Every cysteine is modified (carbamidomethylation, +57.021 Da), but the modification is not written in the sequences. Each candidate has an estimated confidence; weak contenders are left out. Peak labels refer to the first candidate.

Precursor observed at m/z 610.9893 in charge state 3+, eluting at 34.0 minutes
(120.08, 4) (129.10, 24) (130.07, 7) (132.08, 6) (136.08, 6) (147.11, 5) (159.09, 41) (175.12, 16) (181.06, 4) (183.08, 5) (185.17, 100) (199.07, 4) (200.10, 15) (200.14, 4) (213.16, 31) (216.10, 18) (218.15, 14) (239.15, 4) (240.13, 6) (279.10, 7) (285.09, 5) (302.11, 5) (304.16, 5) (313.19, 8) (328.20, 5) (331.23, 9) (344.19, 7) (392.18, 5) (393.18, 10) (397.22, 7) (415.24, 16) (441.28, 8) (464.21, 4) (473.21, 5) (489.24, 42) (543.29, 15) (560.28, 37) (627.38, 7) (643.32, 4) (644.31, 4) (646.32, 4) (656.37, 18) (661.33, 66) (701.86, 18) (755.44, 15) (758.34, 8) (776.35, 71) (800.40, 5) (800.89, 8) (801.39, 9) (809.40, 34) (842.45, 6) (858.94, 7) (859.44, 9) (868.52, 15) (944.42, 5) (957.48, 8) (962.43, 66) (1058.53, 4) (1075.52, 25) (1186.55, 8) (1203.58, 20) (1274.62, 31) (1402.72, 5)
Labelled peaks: [(175.12, "y1 +R"), (304.16, "y2 +E"), (489.24, "y4 +GQ"), (560.28, "y5 +A"), (661.33, "y6 +T"), (776.35, "y7 +D"), (962.43, "y8 +W"), (1075.52, "y9 +I"), (1203.58, "y10 +Q"), (643.32, "y6-18"), (644.31, "y6-17"), (758.34, "y7-18"), (944.42, "y8-18"), (473.21, "y8-17(2+)"), (1186.55, "y10-17"), (302.11, "int(WD)"), (159.09, "W immonium")]
Match: GKTVKLQIWDTAGQER with an M+1 precursor
Assignment confidence: likely, 80%
Competing matches: GKTVKLQ[+0.9840]IWDTAGQER (long shot, 5%)
A deamidated peptide is hard to tell from a heavier isotope of the unmodified one.
From protein: Ras-related protein Rab-4B (RAB4B, P61018)
Species: Homo sapiens

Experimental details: Organism: Homo sapiens. For these spectra the fragmentation method was HCD.